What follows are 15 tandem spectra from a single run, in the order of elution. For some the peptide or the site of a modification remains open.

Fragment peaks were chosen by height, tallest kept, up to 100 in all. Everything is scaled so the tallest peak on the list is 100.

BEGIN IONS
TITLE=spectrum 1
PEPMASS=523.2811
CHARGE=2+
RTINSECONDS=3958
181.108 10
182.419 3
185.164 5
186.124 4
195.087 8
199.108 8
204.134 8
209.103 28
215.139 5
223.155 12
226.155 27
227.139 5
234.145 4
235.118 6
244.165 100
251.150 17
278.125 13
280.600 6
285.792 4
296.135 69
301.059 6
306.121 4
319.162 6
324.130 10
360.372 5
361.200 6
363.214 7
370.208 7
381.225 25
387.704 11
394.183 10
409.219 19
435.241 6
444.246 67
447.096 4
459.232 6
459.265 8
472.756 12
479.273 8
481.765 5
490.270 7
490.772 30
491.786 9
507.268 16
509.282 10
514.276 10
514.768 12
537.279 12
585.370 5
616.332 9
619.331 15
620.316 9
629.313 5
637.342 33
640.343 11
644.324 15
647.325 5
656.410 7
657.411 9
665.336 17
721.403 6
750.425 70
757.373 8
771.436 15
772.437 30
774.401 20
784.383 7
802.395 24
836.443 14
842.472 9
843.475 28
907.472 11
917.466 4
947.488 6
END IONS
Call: TGHLQQHPK - 0.99
PTMs: none
Molecular formula: C45H72N16O13
Precursor error: +1.1 ppm
Explained peaks: internal-GH (195.087), internal-HL-CO (223.155), y2-H2O (226.155), y2-NH3 (227.139), internal-HP (235.118), y2 (244.165), internal-HL (251.150), b3-H2O (278.125), b3 (296.135), y3-H2O (363.214), internal-LQQ (370.208), y3 (381.225), internal-QQH (394.183), b4 (409.219), y7 2+ (444.246), y8 2+ (472.756), internal-HLQQ (507.268), y4 (509.282), parent-H2O 2+ (514.276), parent-NH3 2+ (514.768), b5 (537.279), y5-NH3 (620.316), y5 (637.342), b6-H2O (647.325), b6 (665.336), y6 (750.425), a7 (774.401), b7-H2O (784.383), b7 (802.395)

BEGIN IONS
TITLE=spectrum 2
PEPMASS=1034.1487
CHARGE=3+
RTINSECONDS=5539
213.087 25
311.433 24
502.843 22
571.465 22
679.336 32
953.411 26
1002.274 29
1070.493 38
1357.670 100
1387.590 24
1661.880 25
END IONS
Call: ELQEHGYNVPDYPEAPSNDEEKAIQAR via the M+1 peak - 0.60 or none of these - 0.40
Explained peaks: internal-PD (213.087), y12 2+ (679.336), b8-H2O (953.411), b9 (1070.493), y12 (1357.670)

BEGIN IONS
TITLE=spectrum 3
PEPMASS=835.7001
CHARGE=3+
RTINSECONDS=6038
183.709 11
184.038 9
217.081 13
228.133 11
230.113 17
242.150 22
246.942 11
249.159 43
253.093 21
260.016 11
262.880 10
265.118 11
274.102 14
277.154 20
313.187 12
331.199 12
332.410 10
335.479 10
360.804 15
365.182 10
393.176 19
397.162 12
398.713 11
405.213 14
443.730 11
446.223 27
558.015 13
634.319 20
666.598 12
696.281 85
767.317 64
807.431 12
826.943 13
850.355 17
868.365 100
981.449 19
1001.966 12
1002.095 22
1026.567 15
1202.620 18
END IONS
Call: YLNYHDTQTGDTNLTAGMSMDR via the M+1 peak - 0.60 or none of these - 0.40
Explained peaks: internal-DT (217.081), internal-LN (228.133), internal-TQ (230.113), a2 (249.159), internal-HD (253.093), internal-TGD (274.102), b2 (277.154), y6 (696.281), y7 (767.317), y8-H2O (850.355), y8 (868.365), y9 (981.449)

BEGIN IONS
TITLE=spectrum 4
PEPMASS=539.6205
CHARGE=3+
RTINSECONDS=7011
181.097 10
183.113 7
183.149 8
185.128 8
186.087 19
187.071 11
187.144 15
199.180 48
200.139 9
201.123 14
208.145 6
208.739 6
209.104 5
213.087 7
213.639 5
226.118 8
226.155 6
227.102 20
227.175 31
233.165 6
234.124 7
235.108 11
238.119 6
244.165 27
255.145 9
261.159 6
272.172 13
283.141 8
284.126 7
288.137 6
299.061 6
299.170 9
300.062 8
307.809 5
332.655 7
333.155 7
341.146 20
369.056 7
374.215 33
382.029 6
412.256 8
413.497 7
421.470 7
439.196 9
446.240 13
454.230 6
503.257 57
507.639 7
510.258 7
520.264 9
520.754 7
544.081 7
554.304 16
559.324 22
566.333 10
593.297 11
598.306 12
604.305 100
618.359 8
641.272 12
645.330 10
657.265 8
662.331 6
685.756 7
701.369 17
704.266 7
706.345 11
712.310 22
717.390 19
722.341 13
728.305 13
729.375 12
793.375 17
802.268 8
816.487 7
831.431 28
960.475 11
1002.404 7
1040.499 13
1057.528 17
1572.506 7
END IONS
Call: IIANFPENLTEAQR via the M+1 peak - 0.99
PTMs: none
Molecular formula: C71H114N20O23
Explained peaks: a2 (199.180), b2 (227.175), internal-IAN (299.170), internal-ANF (333.155), internal-PEN (341.146), y3 (374.215), b4 (412.256), internal-IANF (446.240), internal-PENL (454.230), y4 (503.257), y9-H2O 2+ (520.264), y9-NH3 2+ (520.754), b5 (559.324), y5 (604.305), y6 (717.390), y7 (831.431), y8 (960.475), y9-NH3 (1040.499), y9 (1057.528)

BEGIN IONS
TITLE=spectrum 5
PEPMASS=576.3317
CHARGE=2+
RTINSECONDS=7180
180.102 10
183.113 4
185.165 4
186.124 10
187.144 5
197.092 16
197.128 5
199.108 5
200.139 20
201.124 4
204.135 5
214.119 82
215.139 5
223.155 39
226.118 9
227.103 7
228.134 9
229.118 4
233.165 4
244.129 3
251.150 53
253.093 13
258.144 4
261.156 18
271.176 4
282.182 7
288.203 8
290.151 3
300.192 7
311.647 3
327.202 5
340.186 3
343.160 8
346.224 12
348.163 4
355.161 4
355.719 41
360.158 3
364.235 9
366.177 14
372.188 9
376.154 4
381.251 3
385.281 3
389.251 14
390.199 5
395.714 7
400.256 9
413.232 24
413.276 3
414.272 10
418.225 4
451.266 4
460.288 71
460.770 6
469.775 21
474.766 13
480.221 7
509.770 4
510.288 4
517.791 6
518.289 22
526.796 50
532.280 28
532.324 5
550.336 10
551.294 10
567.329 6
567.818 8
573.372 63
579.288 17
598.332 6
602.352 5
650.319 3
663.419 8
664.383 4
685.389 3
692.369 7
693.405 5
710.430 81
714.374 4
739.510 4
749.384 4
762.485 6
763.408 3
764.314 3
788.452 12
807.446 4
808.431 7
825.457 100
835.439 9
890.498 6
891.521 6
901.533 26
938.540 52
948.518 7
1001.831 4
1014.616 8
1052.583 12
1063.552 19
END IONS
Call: VNIDHIATLR - 0.99
PTMs: none
Molecular formula: C50H86N16O15
Precursor error: +2.6 ppm
Explained peaks: a2 (186.124), internal-TL-CO (187.144), b2-NH3 (197.092), internal-TL-H2O (197.128), internal-NI-CO (200.139), internal-ID-CO (201.124), b2 (214.119), internal-TL (215.139), internal-HI-CO (223.155), internal-NI (228.134), internal-ID (229.118), internal-HI (251.150), internal-DH (253.093), y2-NH3 (271.176), y2 (288.203), b5 2+ (290.151), b3 (327.202), internal-NID (343.160), y6 2+ (355.719), internal-IDH (366.177), y3 (389.251), y7 2+ (413.232), y4 (460.288), y8-H2O 2+ (460.770), y8 2+ (469.775), internal-NIDH (480.221), y9-H2O 2+ (517.791), y9 2+ (526.796), a5 (551.294), parent-H2O 2+ (567.329), parent-NH3 2+ (567.818), y5 (573.372), b5 (579.288), b6 (692.369), y6-NH3 (693.405), y6 (710.430), b7 (763.408), y7-H2O (807.446), y7-NH3 (808.431), y7 (825.457), y8 (938.540), y9 (1052.583)

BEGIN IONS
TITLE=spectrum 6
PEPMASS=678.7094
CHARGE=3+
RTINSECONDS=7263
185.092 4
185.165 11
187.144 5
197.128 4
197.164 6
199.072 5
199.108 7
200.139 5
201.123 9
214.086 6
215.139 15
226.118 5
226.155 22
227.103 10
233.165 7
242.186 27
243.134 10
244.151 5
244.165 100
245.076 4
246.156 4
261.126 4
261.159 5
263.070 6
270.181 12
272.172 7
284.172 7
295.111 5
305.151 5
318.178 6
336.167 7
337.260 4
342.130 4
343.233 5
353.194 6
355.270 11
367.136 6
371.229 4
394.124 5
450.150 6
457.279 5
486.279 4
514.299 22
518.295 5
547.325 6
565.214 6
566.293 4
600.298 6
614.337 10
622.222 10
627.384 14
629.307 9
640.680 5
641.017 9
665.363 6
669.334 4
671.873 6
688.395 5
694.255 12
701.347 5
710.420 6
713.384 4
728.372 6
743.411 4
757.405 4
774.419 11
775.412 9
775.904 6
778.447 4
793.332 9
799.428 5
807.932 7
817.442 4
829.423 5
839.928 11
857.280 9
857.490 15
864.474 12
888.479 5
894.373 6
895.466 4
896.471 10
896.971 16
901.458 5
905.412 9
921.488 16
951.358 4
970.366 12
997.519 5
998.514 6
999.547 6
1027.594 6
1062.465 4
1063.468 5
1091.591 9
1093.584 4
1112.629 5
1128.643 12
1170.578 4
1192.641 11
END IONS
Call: IKIENDKTGIFM[Oxidation]IGGGVPK via the M+1 peak - 0.99
PTMs: oxidation on M12
Molecular formula: C91H153N23O27S
Explained peaks: y2-H2O (226.155), b2 (242.186), y2 (244.165), b3-H2O (337.260), y3 (343.233), b3 (355.270), internal-KIE (371.229), y5 (457.279), y6 (514.299), y7 (627.384), y18 3+ (640.680), y18 3+ 13C (641.017), y8-CH4SO (710.420), b6 (713.384), y15-CH4SO 2+ (743.411), y8 (774.419), y15 2+ (775.412), y16-CH4SO 2+ (807.932), b15 2+ (817.442), y16 2+ (839.928), y9-CH4SO (857.490), y17-CH4SO 2+ (864.474), y17 2+ (896.471), y17 2+ 13C (896.971), y9 (921.488), b9 (999.547), y11-CH4SO (1027.594), y11 (1091.591), b10 (1112.629), y12-CH4SO (1128.643), y12 (1192.641)

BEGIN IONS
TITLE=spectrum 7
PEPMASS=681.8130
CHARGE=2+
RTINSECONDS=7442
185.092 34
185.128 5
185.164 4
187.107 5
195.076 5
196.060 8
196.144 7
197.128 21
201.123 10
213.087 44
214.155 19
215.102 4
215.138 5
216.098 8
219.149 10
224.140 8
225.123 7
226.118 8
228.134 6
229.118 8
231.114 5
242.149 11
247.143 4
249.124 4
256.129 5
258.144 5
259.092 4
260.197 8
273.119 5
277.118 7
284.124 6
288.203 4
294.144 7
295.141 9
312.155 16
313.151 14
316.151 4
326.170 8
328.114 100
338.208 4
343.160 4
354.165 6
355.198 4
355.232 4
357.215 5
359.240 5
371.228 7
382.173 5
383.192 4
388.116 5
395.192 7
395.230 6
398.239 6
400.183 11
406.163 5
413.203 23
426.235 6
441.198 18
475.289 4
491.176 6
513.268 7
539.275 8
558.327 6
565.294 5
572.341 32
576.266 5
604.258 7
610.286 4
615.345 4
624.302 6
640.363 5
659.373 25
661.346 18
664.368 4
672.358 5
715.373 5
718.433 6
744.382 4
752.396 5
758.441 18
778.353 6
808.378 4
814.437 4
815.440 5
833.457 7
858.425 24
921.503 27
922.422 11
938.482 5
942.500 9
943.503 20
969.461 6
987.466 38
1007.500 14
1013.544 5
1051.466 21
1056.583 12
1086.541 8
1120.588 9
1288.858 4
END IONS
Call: DPVENM[Oxidation]GAQMVR - 0.99
PTMs: oxidation on M6
Molecular formula: C54H91N17O20S2
Precursor error: +3.4 ppm
Explained peaks: a2 (185.092), b2-H2O (195.076), b2 (213.087), b3-H2O (294.144), b3 (312.155), a4 (413.203), b4 (441.198), y11 2+ (624.302), y6 (661.346), y7-CH4SO (744.382), y7 (808.378), y8-CH4SO (858.425), y8 (922.422), y9-CH4SO (987.466), y9 (1051.466), y10-CH4SO (1086.541)

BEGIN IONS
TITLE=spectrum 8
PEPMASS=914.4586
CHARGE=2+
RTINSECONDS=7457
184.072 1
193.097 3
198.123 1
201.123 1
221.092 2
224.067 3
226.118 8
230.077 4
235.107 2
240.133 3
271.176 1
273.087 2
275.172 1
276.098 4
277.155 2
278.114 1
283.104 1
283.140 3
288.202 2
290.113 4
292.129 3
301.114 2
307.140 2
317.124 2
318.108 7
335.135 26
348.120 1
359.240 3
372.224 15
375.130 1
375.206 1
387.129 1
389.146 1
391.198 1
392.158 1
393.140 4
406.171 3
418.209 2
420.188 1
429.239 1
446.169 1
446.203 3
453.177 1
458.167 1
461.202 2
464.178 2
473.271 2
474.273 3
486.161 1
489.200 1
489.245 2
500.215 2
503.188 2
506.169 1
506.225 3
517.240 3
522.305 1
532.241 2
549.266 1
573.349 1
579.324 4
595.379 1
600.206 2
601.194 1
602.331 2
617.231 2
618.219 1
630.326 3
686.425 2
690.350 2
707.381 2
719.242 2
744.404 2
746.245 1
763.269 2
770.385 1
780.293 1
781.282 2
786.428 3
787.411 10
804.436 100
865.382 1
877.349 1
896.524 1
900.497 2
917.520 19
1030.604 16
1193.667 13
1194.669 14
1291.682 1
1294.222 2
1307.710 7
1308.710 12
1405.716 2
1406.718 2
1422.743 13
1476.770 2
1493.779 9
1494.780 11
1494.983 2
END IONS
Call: NGYANN[Deamidated]YLIPQGYAIR - 0.55 or NGYAN[Deamidated]NYLIPQGYAIR - 0.40
The fragments leave the site open.
Explained peaks (top candidate): internal-GY-CO (193.097), internal-PQ-CO (198.123), internal-GY (221.092), internal-PQ (226.118), internal-NN[Deamidated] (230.077), internal-YA (235.107), y2-NH3 (271.176), internal-YL (277.155), internal-PQG (283.140), y2 (288.202), internal-GYA (292.129), internal-ANN[Deamidated] (301.114), a3 (307.140), b3-H2O (317.124), b3-NH3 (318.108), b3 (335.135), y3 (359.240), b4-NH3 (389.146), internal-NN[Deamidated]Y (393.140), b4 (406.171), internal-QGYA (420.188), internal-PQGY (446.203), internal-YANN[Deamidated] (464.178), b5-NH3 (503.188), internal-NN[Deamidated]YL (506.225), internal-PQGYA (517.240), y4 (522.305), y5 (579.324), b6-H2O (617.231), b6-NH3 (618.219), internal-PQGYAI (630.326), y6-NH3 (690.350), y6 (707.381), b7-H2O (780.293), b7-NH3 (781.282), y7-NH3 (787.411), y7 (804.436), y8-NH3 (900.497), y8 (917.520), y9 (1030.604), y10 (1193.667), y10 13C (1194.669), y12-NH3 (1405.716), y12-NH3 13C (1406.718), y12 (1422.743), y13 (1493.779), y13 13C (1494.780)

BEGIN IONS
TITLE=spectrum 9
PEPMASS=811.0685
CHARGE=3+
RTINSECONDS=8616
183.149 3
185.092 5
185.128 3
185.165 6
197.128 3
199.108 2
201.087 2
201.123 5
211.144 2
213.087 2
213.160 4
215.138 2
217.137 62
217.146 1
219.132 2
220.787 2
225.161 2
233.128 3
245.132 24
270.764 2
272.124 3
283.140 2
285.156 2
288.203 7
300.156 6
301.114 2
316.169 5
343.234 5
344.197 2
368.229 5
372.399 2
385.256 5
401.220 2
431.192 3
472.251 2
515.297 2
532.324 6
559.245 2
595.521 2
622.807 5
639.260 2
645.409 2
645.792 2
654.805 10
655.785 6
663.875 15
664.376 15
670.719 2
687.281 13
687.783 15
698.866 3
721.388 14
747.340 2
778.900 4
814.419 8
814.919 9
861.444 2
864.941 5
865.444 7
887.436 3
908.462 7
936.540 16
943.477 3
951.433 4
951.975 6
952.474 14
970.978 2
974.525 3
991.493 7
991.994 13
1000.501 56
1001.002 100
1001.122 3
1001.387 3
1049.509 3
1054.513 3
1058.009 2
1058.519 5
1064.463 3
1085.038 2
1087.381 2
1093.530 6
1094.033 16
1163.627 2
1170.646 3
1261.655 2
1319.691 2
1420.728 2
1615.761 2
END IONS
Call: MLADPSSTADDFSRPGHIFPLR via the M+1 peak - 0.99
PTMs: none
Molecular formula: C107H164N30O33S
Explained peaks: internal-PL-CO (183.149), internal-PS (185.092), internal-LA (185.128), internal-PL (211.144), internal-DP (213.087), a2 (217.137), b2 (245.132), internal-PSS (272.124), y2 (288.203), internal-LAD (300.156), b3 (316.169), y3-NH3 (368.229), y3 (385.256), b4 (431.192), y4-NH3 (515.297), y4 (532.324), y5 (645.409), y11 2+ (663.875), y11 2+ 13C (664.376), y12 2+ (721.388), y13 2+ (778.900), y14 2+ (814.419), y14 2+ 13C (814.919), y15 2+ (864.941), y15 2+ 13C (865.444), y16 2+ (908.462), y8 (936.540), y17 2+ (951.975), y17 2+ 13C (952.474), y18-H2O 2+ (991.493), y18-NH3 2+ (991.994), y18 2+ (1000.501), y18 2+ 13C (1001.002), y19-NH3 2+ (1049.509), y19 2+ (1058.009), y19 2+ 13C (1058.519), y20 2+ (1093.530), y20 2+ 13C (1094.033)

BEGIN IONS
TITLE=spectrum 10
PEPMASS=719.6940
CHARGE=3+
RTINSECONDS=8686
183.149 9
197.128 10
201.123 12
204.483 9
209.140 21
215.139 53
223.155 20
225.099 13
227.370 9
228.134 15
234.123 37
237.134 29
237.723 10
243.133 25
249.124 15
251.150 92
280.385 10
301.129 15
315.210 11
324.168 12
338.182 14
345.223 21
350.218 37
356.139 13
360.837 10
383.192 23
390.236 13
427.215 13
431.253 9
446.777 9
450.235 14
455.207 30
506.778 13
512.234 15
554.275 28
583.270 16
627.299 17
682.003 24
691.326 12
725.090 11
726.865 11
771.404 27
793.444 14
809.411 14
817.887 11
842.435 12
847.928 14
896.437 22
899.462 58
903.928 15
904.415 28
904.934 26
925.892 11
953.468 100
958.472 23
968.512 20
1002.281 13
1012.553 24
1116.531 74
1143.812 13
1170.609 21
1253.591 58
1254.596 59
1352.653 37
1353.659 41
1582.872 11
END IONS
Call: IHVMSHVVHYGSSTFEGIR via the M+1 peak - 0.99
PTMs: none
Molecular formula: C96H146N28O27S
Explained peaks: a2 (223.155), b2 (251.150), internal-SHV (324.168), y3 (345.223), b3 (350.218), internal-MSH (356.139), internal-HVMS (455.207), y11 2+ (627.299), y7 (809.411), y8 (896.437), y16 2+ (903.928), y9 (953.468), y10 (1116.531), y11 (1253.591), y11 13C (1254.596), y12 (1352.653), y12 13C (1353.659)

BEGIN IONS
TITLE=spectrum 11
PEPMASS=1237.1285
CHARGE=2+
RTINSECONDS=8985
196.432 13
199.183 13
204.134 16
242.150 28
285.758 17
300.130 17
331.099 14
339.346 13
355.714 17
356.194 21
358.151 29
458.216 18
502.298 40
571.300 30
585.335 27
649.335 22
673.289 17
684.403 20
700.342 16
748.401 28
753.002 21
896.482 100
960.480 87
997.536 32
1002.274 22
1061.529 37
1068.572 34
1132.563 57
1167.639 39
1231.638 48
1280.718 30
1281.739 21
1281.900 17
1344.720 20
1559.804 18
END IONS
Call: IQNGWTDVDVIVATPDVM[Oxidation]GQLGK via the M+1 peak - 0.99
PTMs: oxidation on M18
Molecular formula: C108H174N28O36S
Explained peaks: y2 (204.134), b2 (242.150), internal-QNG (300.130), b3 (356.194), internal-NGW (358.151), y5 (502.298), y6-CH4SO (585.335), y6 (649.335), y7-CH4SO (684.403), b6 (700.342), y7 (748.401), y9-CH4SO (896.482), y9 (960.480), y10-CH4SO (997.536), y10 (1061.529), y11-CH4SO (1068.572), y11 (1132.563), y12-CH4SO (1167.639), y12 (1231.638), y13-CH4SO (1280.718), y13 (1344.720)

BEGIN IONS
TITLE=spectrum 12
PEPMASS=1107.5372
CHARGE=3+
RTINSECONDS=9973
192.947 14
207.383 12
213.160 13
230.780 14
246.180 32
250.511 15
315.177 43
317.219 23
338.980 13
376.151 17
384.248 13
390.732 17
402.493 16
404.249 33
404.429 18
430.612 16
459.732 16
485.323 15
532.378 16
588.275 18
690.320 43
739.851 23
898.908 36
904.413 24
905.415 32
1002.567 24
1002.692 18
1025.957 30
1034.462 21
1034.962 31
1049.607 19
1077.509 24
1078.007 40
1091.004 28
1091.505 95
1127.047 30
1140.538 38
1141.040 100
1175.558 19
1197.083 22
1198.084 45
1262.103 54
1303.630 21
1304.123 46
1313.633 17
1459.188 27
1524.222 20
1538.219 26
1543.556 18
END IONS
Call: ASRPYDVDRDGFVMGEGAGSLVIETYESAVK via the M+2 peak - 0.90
PTMs: none
Molecular formula: C144H224N38O50S
Explained peaks: y2 (246.180), b3 (315.177), y3 (317.219), internal-PYD (376.151), y4 (404.249), b10 2+ (588.275), b6 (690.320), b13 2+ (739.851), b8 (904.413), b8 13C (905.415), b20-NH3 2+ (1025.957), b20 2+ (1034.462), b20 2+ 13C (1034.962), b21 2+ (1091.004), b21 2+ 13C (1091.505), b22 2+ (1140.538), b22 2+ 13C (1141.040), b23 2+ (1197.083)

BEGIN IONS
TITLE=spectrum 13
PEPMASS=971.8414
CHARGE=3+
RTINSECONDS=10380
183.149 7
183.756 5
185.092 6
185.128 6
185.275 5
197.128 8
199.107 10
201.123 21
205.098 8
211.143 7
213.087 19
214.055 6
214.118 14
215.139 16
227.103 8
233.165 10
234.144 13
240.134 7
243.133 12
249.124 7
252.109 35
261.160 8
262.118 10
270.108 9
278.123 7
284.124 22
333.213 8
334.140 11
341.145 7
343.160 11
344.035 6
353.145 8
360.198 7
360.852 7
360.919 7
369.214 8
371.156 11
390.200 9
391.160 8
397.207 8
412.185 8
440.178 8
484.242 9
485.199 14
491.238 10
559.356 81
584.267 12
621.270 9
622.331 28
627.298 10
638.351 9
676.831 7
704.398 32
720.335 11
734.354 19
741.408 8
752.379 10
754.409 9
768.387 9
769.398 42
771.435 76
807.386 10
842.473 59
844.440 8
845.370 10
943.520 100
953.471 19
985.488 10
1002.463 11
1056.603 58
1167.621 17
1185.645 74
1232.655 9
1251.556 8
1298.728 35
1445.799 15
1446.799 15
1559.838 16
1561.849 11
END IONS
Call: HNKELFPDGTNVNFLEITAPDALSIR via the M+2 peak - 0.99
PTMs: none
Molecular formula: C130H203N35O41
Explained peaks: internal-PD-CO (185.092), internal-AL (185.128), internal-IT-H2O (197.128), internal-LS (201.123), internal-PD (213.087), internal-NV (214.118), internal-IT (215.139), internal-LF-CO (233.165), internal-EL (243.133), b2 (252.109), internal-LF (261.160), internal-NF (262.118), internal-PDG (270.108), internal-APD (284.124), internal-PDGT (371.156), internal-ELF (390.200), internal-PDAL (397.207), internal-PDALS (484.242), internal-PDGTN (485.199), b8 2+ (491.238), y5 (559.356), internal-PDGTNV (584.267), b5 (622.331), b11 2+ (627.298), b12 2+ (676.831), a6 (741.408), b6-NH3 (752.379), y7-NH3 (754.409), b6 (769.398), y7 (771.435), b14 2+ (807.386), y8 (842.473), y9 (943.520), y10 (1056.603), y11 (1185.645), y12 (1298.728), y13 (1445.799), y13 13C (1446.799), y14 (1559.838)

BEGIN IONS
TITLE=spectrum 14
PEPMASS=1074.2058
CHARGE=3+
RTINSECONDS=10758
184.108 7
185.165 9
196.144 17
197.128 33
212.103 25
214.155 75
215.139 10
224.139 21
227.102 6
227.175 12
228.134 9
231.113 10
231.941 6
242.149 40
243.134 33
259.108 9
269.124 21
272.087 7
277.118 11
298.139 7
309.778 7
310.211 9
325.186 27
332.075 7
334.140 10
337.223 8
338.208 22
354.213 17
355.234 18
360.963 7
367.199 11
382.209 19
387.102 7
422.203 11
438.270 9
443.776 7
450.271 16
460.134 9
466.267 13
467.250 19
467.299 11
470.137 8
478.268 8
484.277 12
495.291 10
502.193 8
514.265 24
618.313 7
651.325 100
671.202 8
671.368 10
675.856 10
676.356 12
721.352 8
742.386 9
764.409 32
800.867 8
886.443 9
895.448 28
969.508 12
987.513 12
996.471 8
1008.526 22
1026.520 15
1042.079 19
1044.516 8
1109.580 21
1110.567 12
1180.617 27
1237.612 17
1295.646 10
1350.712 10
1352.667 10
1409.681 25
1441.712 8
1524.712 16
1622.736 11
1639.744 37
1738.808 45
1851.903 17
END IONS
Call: QILEFEGGLGPNLIVDDGGDATLMIHFGYK via the M+1 peak - 0.99
PTMs: none
Molecular formula: C146H223N35O45S
Explained peaks: internal-PN-CO (184.108), internal-TL-H2O (197.128), internal-PN (212.103), a2 (214.155), internal-TL (215.139), b2-H2O (224.139), internal-IL (227.175), internal-NL (228.134), b2 (242.149), internal-LE (243.134), internal-EF-H2O (259.108), internal-GPN (269.124), internal-EF (277.118), internal-PNL (325.186), internal-FEG (334.140), b3-H2O (337.223), b3-NH3 (338.208), b3 (355.234), y3 (367.199), internal-LGPN (382.209), internal-PNLI (438.270), b4-H2O (466.267), b4-NH3 (467.250), b4 (484.277), y4 (514.265), y5 (651.325), y6 (764.409), y7 (895.448), b9-H2O (969.508), b9 (987.513), y8 (1008.526), b10-H2O (1026.520), y9 (1109.580), y10 (1180.617), b12-H2O (1237.612), y11 (1295.646), b13-H2O (1350.712), y12 (1352.667), y13 (1409.681), y14 (1524.712), y15 (1639.744), y16 (1738.808), y17 (1851.903)

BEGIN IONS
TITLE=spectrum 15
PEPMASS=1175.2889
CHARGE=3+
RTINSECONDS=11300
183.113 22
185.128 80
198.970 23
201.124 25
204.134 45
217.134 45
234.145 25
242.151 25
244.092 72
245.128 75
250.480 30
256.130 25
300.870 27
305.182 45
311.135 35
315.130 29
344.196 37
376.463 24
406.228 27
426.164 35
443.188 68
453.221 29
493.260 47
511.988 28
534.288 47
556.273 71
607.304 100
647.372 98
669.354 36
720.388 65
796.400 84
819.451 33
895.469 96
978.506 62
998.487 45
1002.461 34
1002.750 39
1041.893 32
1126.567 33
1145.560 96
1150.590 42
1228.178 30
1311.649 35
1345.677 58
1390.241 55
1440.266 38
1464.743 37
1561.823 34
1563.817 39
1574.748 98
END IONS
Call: IATDPFVGKLTFFRVYSGVLNAGSYVLNSTTGK via the M+1 peak - 0.90
PTMs: none
Molecular formula: C163H252N40O47
Explained peaks: b2 (185.128), y2 (204.134), y3 (305.182), internal-PFV (344.196), y4 (406.228), y5 (493.260), y6 (607.304), y7 (720.388), y8 (819.451), y11 (1126.567), y13 (1311.649), y26 2+ (1390.241), y29 2+ (1561.823)

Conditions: Taxon: Chlorobaculum tepidum TLS. Experimental condition: material: whole cell lysate; time: 20 hours post incubation. enzyme=trypsin. Fragmentation type: HCD.